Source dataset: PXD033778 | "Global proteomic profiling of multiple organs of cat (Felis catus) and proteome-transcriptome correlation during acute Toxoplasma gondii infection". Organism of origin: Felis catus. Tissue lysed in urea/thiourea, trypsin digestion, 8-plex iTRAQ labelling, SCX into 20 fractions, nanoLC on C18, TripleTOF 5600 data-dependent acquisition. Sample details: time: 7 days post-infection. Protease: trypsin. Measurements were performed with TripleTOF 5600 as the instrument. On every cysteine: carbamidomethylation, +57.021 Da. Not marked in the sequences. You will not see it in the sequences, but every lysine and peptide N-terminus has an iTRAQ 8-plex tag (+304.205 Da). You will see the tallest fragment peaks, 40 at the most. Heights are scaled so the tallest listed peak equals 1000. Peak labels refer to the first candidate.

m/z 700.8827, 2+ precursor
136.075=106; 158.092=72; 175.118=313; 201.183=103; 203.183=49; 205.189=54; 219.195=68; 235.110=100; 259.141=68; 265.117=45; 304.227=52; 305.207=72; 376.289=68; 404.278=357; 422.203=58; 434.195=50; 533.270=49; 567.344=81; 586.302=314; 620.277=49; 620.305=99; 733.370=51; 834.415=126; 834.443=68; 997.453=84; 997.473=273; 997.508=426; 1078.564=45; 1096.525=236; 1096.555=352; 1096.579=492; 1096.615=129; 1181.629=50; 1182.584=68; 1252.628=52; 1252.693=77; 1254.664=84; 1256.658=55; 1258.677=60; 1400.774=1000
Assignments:
mz,ion
136.075,Imm-Y
158.092,y1-17
175.118,y1
376.289,a1
404.278,b1
434.195,y4
533.270,y5
567.344,b2
620.305,y6
733.370,y7
834.443,y8
997.508,y9
1400.774,p
Ranking: {"VYTLSVSGDR": 0.99}
PTMs: only the fixed ones
Chemical formula: C54[13C]7H101N16[15N]O20
Matched intensity: 46%
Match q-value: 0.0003
Order taken from the database: S7-D9